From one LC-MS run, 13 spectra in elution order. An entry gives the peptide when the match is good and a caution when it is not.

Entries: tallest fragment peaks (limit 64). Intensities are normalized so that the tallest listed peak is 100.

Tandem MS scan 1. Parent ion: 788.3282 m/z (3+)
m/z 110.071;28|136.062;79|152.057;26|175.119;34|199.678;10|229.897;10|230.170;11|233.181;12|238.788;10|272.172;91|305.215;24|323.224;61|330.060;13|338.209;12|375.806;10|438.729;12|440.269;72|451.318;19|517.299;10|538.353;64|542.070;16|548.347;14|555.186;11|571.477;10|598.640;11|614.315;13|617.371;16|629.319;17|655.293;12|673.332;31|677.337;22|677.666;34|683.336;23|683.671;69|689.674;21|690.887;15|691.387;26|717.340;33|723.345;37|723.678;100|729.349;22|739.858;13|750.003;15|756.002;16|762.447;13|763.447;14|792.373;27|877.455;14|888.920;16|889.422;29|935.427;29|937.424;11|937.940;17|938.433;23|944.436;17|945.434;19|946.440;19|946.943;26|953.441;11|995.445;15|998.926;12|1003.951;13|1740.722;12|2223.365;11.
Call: [TMTpro]-SRS[Phospho]GSDS[Phospho]DDDDSHSK[TMTpro] 35%; [TMTpro]-SRS[Phospho]GS[Phospho]DSDDDDSHSK[TMTpro] 30%; [TMTpro]-SRSGS[Phospho]DS[Phospho]DDDDSHSK[TMTpro] 20%
Too few site-determining ions to place the modification firmly.
Fragment matches (first sequence): 110.071 imm(H), 305.215 tag ion, 338.209 y3++, 438.729 b6-H3PO4++, 451.318 y1, 538.353 y2, 548.347 b2, 617.371 b3-H3PO4, 762.447 y4, 877.455 y5

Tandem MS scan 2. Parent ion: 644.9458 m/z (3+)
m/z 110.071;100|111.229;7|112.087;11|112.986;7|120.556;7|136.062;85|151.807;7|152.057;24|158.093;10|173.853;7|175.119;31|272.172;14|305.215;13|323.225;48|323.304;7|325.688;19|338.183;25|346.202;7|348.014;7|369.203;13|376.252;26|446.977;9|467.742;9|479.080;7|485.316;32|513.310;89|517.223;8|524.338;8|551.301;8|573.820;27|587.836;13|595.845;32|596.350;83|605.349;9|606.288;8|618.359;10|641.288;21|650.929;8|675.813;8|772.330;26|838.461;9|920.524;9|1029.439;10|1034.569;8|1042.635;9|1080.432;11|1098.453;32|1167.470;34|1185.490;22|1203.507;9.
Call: [TMTpro]-AHHSS[Phospho]QEMSSEYR 98%
Fragment matches: 110.071 imm(H), 112.087 imm(R-NH3), 158.093 y1-NH3, 175.119 y1, 305.215 tag ion, 325.688 b3++, 338.183 y2, 369.203 b4++, 376.252 b1, 467.742 b6-H3PO4++, 485.316 a2, 513.310 b2, 641.288 y5, 772.330 y6, 1029.439 y8, 1098.453 y9-H3PO4, 1185.490 y10-H3PO4

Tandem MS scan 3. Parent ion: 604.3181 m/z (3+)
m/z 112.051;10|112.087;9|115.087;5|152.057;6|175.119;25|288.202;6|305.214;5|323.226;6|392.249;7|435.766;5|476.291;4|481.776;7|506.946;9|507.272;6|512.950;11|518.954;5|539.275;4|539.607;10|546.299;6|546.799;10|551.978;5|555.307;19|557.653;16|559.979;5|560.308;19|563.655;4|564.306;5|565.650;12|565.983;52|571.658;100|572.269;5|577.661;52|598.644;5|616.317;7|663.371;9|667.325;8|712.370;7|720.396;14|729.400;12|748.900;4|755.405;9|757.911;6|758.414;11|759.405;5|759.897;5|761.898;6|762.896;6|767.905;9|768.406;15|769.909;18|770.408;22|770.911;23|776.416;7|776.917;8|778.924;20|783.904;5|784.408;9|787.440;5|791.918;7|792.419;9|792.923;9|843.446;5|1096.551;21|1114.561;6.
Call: [TMTpro]-RRPS[Phospho]SNLNNNVR 70%; [TMTpro]-RRPSS[Phospho]NLNNNVR 25%
Too few site-determining ions to place the modification firmly.
Fragment matches (first sequence): 112.087 imm(R-NH3), 175.119 y1, 305.214 tag ion, 392.249 b4-H3PO4++, 435.766 b5-H3PO4++, 571.658 prec-H3PO4+++, 598.644 prec-NH3+++, 616.317 y5, 663.371 b9-H3PO4++, 720.396 b10-H3PO4++, 729.400 y6, 843.446 y7, 1096.551 y10-H3PO4

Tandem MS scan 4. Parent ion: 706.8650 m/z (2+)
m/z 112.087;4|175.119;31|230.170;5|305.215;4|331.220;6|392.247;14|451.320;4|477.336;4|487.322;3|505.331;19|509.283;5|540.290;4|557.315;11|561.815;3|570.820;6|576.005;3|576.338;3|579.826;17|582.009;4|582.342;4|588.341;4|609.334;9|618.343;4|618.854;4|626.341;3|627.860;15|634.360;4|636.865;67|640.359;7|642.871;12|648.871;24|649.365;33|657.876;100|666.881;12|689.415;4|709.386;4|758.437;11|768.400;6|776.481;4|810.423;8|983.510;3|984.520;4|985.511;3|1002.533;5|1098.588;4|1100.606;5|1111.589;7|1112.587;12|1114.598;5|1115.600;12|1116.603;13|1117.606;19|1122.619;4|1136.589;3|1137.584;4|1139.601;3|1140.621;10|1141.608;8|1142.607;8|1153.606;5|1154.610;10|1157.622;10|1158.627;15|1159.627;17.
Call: [TMTpro]-SLPSS[Phospho]PERR 98%
Fragment matches: 112.087 imm(R-NH3), 175.119 y1, 305.215 tag ion, 331.220 y2, 392.247 b1, 477.336 a2, 487.322 b2-H2O, 505.331 b2, 540.290 y4-NH3, 557.315 y4, 570.820 b8-H3PO4++, 626.341 y5-H3PO4, 657.876 prec-H3PO4++, 689.415 b4, 758.437 b5-H3PO4, 810.423 y7-H3PO4

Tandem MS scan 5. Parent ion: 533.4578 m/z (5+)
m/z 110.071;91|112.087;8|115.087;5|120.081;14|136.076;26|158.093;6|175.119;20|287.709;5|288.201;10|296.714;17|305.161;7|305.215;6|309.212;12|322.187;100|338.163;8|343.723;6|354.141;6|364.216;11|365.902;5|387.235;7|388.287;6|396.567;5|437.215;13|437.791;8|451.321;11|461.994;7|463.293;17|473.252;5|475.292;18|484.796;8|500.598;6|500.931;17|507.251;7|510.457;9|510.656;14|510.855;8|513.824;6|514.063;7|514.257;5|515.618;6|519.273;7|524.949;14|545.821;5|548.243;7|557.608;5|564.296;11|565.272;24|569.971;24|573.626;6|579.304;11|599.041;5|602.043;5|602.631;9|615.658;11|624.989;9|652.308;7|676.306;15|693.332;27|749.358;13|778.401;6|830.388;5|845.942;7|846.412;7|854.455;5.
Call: [TMTpro]-RRS[Phospho]DEFRPQNYHQQDFR 95%
Fragment matches: 110.071 imm(H), 112.087 imm(R-NH3), 120.081 imm(F), 136.076 imm(Y), 158.093 y1-NH3, 175.119 y1, 305.161 y2-NH3, 305.215 tag ion, 309.212 b2++, 322.187 y2, 338.163 y5-H2O++, 343.723 b3-H3PO4++, 437.215 y3, 548.243 y4-NH3, 557.608 b10+++, 565.272 y4, 676.306 y5-NH3, 693.332 y5, 830.388 y6

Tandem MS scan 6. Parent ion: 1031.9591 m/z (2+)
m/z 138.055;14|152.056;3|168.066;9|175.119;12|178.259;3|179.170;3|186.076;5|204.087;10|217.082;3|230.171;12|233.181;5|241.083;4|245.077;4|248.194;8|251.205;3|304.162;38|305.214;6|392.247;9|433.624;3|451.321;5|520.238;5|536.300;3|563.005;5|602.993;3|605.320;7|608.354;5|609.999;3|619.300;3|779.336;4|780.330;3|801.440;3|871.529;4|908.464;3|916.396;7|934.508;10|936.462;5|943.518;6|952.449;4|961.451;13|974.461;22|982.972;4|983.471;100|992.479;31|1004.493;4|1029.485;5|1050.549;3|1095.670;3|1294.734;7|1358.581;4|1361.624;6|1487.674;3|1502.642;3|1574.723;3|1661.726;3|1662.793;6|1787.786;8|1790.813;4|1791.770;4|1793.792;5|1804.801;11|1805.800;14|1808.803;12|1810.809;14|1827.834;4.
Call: [TMTpro]-SSGS[Phospho]TTELHC[Carbamidomethyl]VTDER 70%; [TMTpro]-SSGST[Phospho]TELHC[Carbamidomethyl]VTDER 15%; [TMTpro]-SSGSTT[Phospho]ELHC[Carbamidomethyl]VTDER 10%
Too few site-determining ions to place the modification firmly.
Fragment matches (first sequence): 175.119 y1, 304.162 y2, 305.214 tag ion, 392.247 b1, 520.238 y4, 536.300 b3, 605.320 b4-H3PO4, 619.300 y5, 779.336 y6, 916.396 y7, 936.462 b7-H3PO4, 982.972 prec-H3PO4++, 1029.485 y8, 1790.813 b14-H3PO4

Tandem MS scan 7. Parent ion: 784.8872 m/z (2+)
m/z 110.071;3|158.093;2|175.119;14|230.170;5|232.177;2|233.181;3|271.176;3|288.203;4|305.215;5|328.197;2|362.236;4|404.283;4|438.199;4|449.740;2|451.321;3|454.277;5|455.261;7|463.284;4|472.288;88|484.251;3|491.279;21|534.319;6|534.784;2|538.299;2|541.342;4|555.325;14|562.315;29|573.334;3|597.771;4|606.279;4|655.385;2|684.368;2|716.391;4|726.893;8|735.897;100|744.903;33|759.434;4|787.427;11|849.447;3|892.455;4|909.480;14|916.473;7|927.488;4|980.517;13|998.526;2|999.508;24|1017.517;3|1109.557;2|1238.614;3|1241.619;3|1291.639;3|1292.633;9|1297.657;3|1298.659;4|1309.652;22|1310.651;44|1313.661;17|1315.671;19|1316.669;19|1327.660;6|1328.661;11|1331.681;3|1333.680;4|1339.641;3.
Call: [TMTpro]-GEAPGAET[Phospho]PSLR 98%
Fragment matches: 158.093 y1-NH3, 175.119 y1, 271.176 y2-NH3, 288.203 y2, 305.215 tag ion, 362.236 b1, 454.277 y4-H2O, 455.261 y4-NH3, 463.284 a2, 472.288 y4, 491.279 b2, 534.319 a3, 555.325 y5-H3PO4, 562.315 b3, 684.368 y6-H3PO4, 716.391 b5, 735.897 prec-H3PO4++, 759.434 a6, 787.427 b6, 909.480 y9-H3PO4, 916.473 b7, 980.517 y10-H3PO4, 999.508 b8-H3PO4, 1109.557 y11-H3PO4

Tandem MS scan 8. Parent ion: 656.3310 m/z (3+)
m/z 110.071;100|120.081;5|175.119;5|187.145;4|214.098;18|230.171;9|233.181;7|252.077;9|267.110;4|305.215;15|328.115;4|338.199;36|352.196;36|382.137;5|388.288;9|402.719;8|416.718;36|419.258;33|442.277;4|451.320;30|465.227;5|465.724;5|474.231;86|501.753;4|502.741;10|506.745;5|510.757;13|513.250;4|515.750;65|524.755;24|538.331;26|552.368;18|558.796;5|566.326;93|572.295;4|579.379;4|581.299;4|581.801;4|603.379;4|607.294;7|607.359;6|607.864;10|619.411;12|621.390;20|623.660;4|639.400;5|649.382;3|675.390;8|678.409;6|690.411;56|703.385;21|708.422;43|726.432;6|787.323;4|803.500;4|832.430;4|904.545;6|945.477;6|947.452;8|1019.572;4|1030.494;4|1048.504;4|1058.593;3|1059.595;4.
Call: [TMTpro]-NFHEDTLS[Phospho]STK[TMTpro] 75%; [TMTpro]-NFHEDTLSS[Phospho]TK[TMTpro] 20%
Too few site-determining ions to place the modification firmly.
Fragment matches (first sequence): 110.071 imm(H), 120.081 imm(F), 267.110 int HE, 305.215 tag ion, 352.196 b3++, 382.137 int HED, 416.718 b4++, 419.258 b1, 451.320 y1, 465.227 b5-H2O++, 465.724 b5-H2O++ iso1, 474.231 b5++, 515.750 b6-H2O++, 524.755 b6++, 538.331 a2, 552.368 y2, 566.326 b2, 572.295 b7-H2O++, 581.299 b7++, 581.801 b7++ iso1, 621.390 y3-H2O, 639.400 y3, 675.390 a3, 703.385 b3, 708.422 y4-H3PO4, 832.430 b4, 947.452 b5, 1030.494 b6-H2O, 1048.504 b6

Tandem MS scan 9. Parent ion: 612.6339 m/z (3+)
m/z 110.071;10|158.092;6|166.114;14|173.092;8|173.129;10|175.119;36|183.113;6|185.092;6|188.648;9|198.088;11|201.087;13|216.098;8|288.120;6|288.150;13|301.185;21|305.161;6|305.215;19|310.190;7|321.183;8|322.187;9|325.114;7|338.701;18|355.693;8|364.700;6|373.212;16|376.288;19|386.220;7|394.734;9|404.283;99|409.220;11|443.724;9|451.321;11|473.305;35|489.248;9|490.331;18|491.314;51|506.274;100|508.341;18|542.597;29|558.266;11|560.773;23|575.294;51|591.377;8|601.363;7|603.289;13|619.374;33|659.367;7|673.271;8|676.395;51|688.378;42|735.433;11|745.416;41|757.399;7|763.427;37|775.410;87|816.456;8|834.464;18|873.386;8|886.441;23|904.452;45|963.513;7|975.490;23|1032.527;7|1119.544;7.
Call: [TMTpro]-VSQGSAESLS[Phospho]PSFR 99%
Fragment matches: 158.092 y1-NH3, 173.092 int AE-CO, 175.119 y1, 185.092 int PS, 198.088 int SQ-H2O, 201.087 int AE, 216.098 int SQ, 288.120 int SAE, 288.150 y5-H3PO4++, 305.161 y2-NH3, 305.215 tag ion, 322.187 y2, 376.288 a1, 404.283 b1, 409.220 y3, 473.305 b2-H2O, 489.248 y4-NH3, 491.314 b2, 506.274 y4, 575.294 y5-H3PO4, 591.377 a3, 601.363 b3-H2O, 619.374 b3, 659.367 b4-NH3, 673.271 y5, 676.395 b4, 688.378 y6-H3PO4, 735.433 a5, 745.416 b5-H2O, 763.427 b5, 775.410 y7-H3PO4, 816.456 b6-H2O, 834.464 b6, 873.386 y7, 904.452 y8-H3PO4, 963.513 b7, 975.490 y9-H3PO4, 1032.527 b8-H2O, 1119.544 y11-H3PO4

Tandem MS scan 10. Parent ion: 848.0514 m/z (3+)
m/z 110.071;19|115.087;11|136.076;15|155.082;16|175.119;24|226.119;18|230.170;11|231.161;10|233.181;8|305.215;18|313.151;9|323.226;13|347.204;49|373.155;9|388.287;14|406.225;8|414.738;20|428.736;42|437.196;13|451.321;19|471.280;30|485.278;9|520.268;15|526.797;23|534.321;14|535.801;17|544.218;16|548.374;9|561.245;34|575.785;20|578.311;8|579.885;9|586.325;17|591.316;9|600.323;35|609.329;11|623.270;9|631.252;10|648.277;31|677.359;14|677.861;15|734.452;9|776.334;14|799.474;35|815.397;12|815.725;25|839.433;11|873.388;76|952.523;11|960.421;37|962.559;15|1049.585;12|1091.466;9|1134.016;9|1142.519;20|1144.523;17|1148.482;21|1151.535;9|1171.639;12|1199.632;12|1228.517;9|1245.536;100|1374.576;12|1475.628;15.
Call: [TMTpro]-RYS[Phospho]YLTEPGMSPQSPC[Carbamidomethyl]ER 99%
Fragment matches: 136.076 imm(Y), 155.082 int PG, 175.119 y1, 226.119 int PQ, 231.161 b1++, 305.215 tag ion, 313.151 int SPQ, 347.204 b3-H3PO4++, 373.155 int PGMS, 428.736 b4-H3PO4++, 437.196 y7++, 485.278 b5-H3PO4++, 535.801 b6-H3PO4++, 544.218 y4-NH3, 561.245 y4, 575.785 b6-H2O++, 600.323 b7-H3PO4++, 623.270 y11++, 631.252 y5-NH3, 648.277 y5, 677.359 b9-H3PO4++, 677.861 b9-H3PO4++ iso1, 776.334 y6, 815.397 prec-H3PO4+++, 815.725 prec-H3PO4+++ iso1, 873.388 y7, 960.421 y8, 1091.466 y9, 1148.482 y10, 1151.535 b6-NH3, 1199.632 b7-H3PO4, 1228.517 y11-NH3, 1245.536 y11, 1374.576 y12, 1475.628 y13

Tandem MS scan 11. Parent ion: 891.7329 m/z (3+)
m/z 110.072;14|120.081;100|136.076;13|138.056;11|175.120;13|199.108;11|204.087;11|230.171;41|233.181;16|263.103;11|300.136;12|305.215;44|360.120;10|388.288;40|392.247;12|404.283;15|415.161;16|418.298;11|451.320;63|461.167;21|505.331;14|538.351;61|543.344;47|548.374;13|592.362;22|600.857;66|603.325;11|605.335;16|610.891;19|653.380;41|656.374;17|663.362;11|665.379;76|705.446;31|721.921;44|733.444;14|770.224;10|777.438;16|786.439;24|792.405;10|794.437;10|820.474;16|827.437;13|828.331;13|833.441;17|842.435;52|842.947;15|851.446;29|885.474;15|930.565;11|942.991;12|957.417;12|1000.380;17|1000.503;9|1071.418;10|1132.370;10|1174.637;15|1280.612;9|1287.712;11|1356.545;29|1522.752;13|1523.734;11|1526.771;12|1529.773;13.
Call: [TMTpro]-LSSLS[Phospho]SQTEPTSAGDQYDC[Carbamidomethyl]SR 70%; [TMTpro]-LSSLSS[Phospho]QTEPTSAGDQYDC[Carbamidomethyl]SR 15%
Too few site-determining ions to place the modification firmly.
Fragment matches (first sequence): 136.076 imm(Y), 175.120 y1, 305.215 tag ion, 418.298 b1, 505.331 b2, 592.362 b3, 705.446 b4, 828.331 y6, 1000.380 y8, 1071.418 y9, 1356.545 y12

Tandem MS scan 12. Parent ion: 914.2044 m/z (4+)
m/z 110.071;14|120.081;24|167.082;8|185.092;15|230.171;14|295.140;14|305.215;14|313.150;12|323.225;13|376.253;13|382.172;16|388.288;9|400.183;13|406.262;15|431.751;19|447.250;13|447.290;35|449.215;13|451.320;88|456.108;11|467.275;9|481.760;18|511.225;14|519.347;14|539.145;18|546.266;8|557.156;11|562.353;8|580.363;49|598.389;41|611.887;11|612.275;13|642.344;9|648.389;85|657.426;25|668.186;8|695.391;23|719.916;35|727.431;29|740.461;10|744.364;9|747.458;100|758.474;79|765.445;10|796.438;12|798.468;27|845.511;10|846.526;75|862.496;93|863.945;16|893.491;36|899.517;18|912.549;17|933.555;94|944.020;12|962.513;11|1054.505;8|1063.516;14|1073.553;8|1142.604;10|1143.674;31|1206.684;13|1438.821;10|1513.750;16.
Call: [TMTpro]-TLEVVSPSQSVTGSAGHTPYYQS[Phospho]PTDEK[TMTpro] 90%
Fragment matches: 110.071 imm(H), 167.082 int SP-H2O, 185.092 int SP, 295.140 int PSQ-H2O, 305.215 tag ion, 313.150 int PSQ, 400.183 int SPSQ, 406.262 b1, 447.250 y5++, 451.320 y1, 481.760 y6-H3PO4++, 519.347 b2, 562.353 y2-H2O, 580.363 y2, 648.389 b3, 695.391 y3, 747.458 b4, 796.438 y4, 846.526 b5, 893.491 y5, 933.555 b6, 962.513 y6-H3PO4, 1513.750 y10-H3PO4

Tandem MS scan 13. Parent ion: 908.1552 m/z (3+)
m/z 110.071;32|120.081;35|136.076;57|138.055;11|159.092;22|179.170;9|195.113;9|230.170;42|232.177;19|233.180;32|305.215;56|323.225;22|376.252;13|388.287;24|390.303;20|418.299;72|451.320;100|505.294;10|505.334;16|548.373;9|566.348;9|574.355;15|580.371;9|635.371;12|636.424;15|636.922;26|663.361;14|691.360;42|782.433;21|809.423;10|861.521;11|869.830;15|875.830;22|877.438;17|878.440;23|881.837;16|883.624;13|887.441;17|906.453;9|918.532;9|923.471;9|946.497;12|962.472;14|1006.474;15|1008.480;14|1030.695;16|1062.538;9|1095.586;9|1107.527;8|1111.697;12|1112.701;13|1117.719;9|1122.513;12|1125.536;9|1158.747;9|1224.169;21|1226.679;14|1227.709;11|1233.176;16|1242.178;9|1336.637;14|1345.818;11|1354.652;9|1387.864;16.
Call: [TMTpro]-LSS[Phospho]TDDGYIDLQFK[TMTpro]K[TMTpro] 75%; [TMTpro]-LSST[Phospho]DDGYIDLQFK[TMTpro]K[TMTpro] 20%
Too few site-determining ions to place the modification firmly.
Fragment matches (first sequence): 120.081 imm(F), 136.076 imm(Y), 305.215 tag ion, 390.303 a1, 418.299 b1, 451.320 y1, 505.334 b2, 574.355 b3-H3PO4, 636.424 y5++, 883.624 y2, 962.472 b7-H3PO4, 1030.695 y3, 1125.536 b8-H3PO4, 1158.747 y4

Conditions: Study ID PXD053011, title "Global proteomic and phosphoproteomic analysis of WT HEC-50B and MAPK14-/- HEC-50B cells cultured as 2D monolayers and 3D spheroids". Taxonomy: Homo sapiens. Recorded for this sample: strain: HEC-50B; material: cells; time: 12 days culture; extract: phosphopeptides (Fe-NTA enrichment); mixed conditions: wild type and MAPK14 knockout, 2D monolayer and 3D spheroid; fraction: 3. Peptides were produced with trypsin as the protease. MS2 spectra: HCD, acquired on Orbitrap Exploris 480.